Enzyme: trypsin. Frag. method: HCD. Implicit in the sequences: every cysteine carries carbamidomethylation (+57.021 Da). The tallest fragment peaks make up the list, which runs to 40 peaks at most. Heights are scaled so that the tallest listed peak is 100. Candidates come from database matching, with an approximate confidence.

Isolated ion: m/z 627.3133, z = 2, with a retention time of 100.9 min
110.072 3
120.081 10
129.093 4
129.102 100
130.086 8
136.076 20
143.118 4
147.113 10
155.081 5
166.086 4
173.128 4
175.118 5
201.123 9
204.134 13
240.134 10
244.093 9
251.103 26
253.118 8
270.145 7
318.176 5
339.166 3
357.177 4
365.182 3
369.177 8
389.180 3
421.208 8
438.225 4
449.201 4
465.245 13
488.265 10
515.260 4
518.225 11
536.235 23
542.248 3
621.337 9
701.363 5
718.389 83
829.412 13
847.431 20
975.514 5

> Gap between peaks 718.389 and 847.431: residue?
Difference 129.042, in line with glutamate (E) (residue mass 129.043).

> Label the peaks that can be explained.
147.113 = y1; 204.134 = y2; 318.176 = y3; 465.245 = y4; 621.337 = y6; 718.389 = y7; 847.431 = y8; 975.514 = y9; 488.265 = y9 2+; 536.235 = b4; 129.102 = y1-H2O; 130.086 = y1-NH3; 701.363 = y7-NH3; 829.412 = y8-H2O; 389.180 = b3-H2O; 518.225 = b4-H2O; 251.103 = a2; 155.081 = PG internal; 421.208 = YKE internal; 515.260 = PGVFN internal; 120.081 = immonium F; 136.076 = immonium Y

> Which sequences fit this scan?
DYKEPGVFNGK - high

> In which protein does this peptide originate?
Flavin-containing monooxygenase 3 (FMO3, P31513), residues 175 to 185.

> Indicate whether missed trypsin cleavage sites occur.
Yes; the enzyme missed 1, after K3.

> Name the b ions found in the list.
b4.

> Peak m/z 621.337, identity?
Identity of m/z 621.337: y6 - the last 6 residues (GVFNGK), charge 1+.